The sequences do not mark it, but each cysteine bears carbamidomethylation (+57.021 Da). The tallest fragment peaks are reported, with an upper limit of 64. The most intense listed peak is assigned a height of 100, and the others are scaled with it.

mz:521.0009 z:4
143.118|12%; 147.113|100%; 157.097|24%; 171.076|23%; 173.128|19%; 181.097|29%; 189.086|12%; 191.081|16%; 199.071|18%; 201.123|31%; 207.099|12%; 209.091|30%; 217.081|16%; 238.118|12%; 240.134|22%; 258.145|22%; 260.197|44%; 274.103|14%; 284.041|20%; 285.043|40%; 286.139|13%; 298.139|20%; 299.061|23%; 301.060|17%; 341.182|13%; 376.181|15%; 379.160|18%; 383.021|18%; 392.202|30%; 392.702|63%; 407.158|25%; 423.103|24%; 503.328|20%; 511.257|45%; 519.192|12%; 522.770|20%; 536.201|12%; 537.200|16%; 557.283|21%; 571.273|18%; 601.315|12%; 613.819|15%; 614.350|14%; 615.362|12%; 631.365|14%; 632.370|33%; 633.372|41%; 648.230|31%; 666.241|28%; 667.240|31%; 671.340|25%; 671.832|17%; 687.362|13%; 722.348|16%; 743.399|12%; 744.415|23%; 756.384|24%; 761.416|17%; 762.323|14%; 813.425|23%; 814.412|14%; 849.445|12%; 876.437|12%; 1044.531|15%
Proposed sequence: GVVTN[+0.9840]GLDLS[+79.9663]PADEKKGGDK (fair, 75%); GVVTNGLDLS[+79.9663]PADEKKGGDK via the M+1 peak (speculative, 15%)
The extra dalton could be deamidation or an isotope peak.
Measured neutral mass: 2079.974 Da
Fragment annotation, assuming the first:
143.118|12% [n/a]; 147.113|100% [y1]; 157.097|24% [b2]; 171.076|23% [n/a]; 173.128|19% [n/a]; 181.097|29% [n/a]; 189.086|12% [n/a]; 191.081|16% [n/a]; 199.071|18% [n/a]; 201.123|31% [n/a]; 207.099|12% [n/a]; 209.091|30% [n/a]; 217.081|16% [n/a]; 238.118|12% [n/a]; 240.134|22% [n/a]; 258.145|22% [n/a]; 260.197|44% [n/a]; 274.103|14% [internal TN[+0.9840]G]; 284.041|20% [n/a]; 285.043|40% [n/a]; 286.139|13% [internal N[+0.9840]GL]; 298.139|20% [n/a]; 299.061|23% [n/a]; 301.060|17% [n/a]; 341.182|13% [n/a]; 376.181|15% [y4]; 379.160|18% [n/a]; 383.021|18% [n/a]; 392.202|30% [n/a]; 392.702|63% [n/a]; 407.158|25% [n/a]; 423.103|24% [n/a]; 503.328|20% [n/a]; 511.257|45% [b6-H2O]; 519.192|12% [n/a]; 522.770|20% [y10^2]; 536.201|12% [n/a]; 537.200|16% [n/a]; 557.283|21% [y11-H3PO4^2]; 571.273|18% [n/a]; 601.315|12% [n/a]; 613.819|15% [y12-H3PO4^2]; 614.350|14% [n/a]; 615.362|12% [n/a]; 631.365|14% [n/a]; 632.370|33% [y6]; 633.372|41% [n/a]; 648.230|31% [n/a]; 666.241|28% [n/a]; 667.240|31% [n/a]; 671.340|25% [y13-H3PO4^2]; 671.832|17% [n/a]; 687.362|13% [n/a]; 722.348|16% [n/a]; 743.399|12% [y7-H2O]; 744.415|23% [n/a]; 756.384|24% [y15-H3PO4^2]; 761.416|17% [y7]; 762.323|14% [n/a]; 813.425|23% [n/a]; 814.412|14% [n/a]; 849.445|12% [n/a]; 876.437|12% [y8]; 1044.531|15% [y10]

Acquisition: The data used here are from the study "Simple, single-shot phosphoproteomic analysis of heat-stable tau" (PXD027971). Species listed for the study: Macaca mulatta and Rattus norvegicus. Heat-stable (boiled, high salt, beta-mercaptoethanol) brain lysate; DTT or TCEP reduction, iodoacetamide alkylation, trypsin digestion, C18 desalting; total or TiO2-enriched phosphopeptides; nanoAcquity C18 140 min gradient, Q Exactive Plus, top-20 DDA HCD. Experimental condition: material: dorsolateral prefrontal cortex; time: 7 years of age; age group: young; extract: heat-stable fraction, TiO2 phosphopeptide enrichment. Protease: trypsin.